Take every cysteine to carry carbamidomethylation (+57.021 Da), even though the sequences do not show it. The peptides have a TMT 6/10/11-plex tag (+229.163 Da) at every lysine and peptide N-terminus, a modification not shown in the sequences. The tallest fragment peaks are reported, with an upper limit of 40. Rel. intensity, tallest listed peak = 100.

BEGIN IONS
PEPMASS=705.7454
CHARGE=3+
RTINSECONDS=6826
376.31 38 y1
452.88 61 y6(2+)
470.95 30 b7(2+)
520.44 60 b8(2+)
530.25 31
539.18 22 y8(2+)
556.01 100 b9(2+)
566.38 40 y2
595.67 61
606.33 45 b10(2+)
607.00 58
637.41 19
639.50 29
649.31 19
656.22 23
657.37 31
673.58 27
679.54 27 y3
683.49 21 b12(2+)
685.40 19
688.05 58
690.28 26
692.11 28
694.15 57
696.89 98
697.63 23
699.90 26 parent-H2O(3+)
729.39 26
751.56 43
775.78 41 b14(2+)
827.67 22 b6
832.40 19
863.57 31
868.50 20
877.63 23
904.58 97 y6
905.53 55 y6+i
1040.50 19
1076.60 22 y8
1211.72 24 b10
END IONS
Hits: {"QPSADVLVATPGALW[+3.9949]K": "90%"}
Mods: oxidation to kynurenine on W15
Elemental formula: C91[13C]8H161N21[15N]2O27
Backbone bonds with an ion: 9 of 15
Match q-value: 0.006
Protein: Probable ATP-dependent RNA helicase DDX28 (DDX28, Q9NUL7)

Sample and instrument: In terms of species, the sample is from Homo sapiens. The sample: fraction: 18. The digesting enzyme was trypsin. For these measurements the instrument was Orbitrap Fusion Lumos and fragmentation was done by CID. Fragments were measured at unit resolution, so match them within 0.5 m/z.